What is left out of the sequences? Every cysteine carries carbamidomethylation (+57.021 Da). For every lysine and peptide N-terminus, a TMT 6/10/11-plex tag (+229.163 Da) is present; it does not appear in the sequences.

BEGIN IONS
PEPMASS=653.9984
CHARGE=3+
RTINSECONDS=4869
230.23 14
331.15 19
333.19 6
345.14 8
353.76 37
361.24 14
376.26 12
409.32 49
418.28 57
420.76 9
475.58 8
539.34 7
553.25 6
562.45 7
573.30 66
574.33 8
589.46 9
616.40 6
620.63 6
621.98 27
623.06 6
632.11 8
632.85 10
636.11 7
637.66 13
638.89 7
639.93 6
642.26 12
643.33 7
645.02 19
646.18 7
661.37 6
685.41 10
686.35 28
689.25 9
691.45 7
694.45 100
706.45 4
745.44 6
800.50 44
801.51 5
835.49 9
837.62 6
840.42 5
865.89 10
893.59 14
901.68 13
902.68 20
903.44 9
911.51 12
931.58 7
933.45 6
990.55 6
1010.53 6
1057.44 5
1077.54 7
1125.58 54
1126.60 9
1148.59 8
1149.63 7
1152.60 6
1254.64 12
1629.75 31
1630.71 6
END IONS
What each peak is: y2 (331.15), y5 (706.45), y5++ (353.76), y6 (835.49), y6++ (418.28), y7++ (475.58), y10++ (589.46), y11++ (637.66), y12++ (694.45), y14++ (800.50), b1 (361.24), b3 (573.30), b4 (686.35), b6 (840.42), b6++ (420.76), b7 (911.51), b8 (1010.53), b9 (1125.58), b10 (1254.64), b13 (1629.75), b14++ (893.59), y5-NH3 (689.25), y7-NH3 (933.45), y12-H2O++ (685.41), a1 (333.19), b3 iso1 (574.33), b9 iso1 (1126.60), b13 iso1 (1630.71)
Rank 1: MPDLPGAVDEPYDRR (99%)
Formula: C82[13C]4H135N22[15N]O27S; Calculated monoisotopic mass: 1958.9723 Da; Intensity explained: 63%; Protein match: Kynurenine--oxoglutarate transaminase 1 (KYAT1, Q16773); Location: 351-365; Taxon: Homo sapiens; Order taken from the database: P2-D3, P11-D13

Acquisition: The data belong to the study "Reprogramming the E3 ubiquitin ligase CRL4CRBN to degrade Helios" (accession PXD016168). Sample species: Homo sapiens. The digestion used trypsin. Run on Orbitrap Fusion Lumos, fragmented with CID. Fragments were measured at unit resolution, so match them within 0.5 m/z.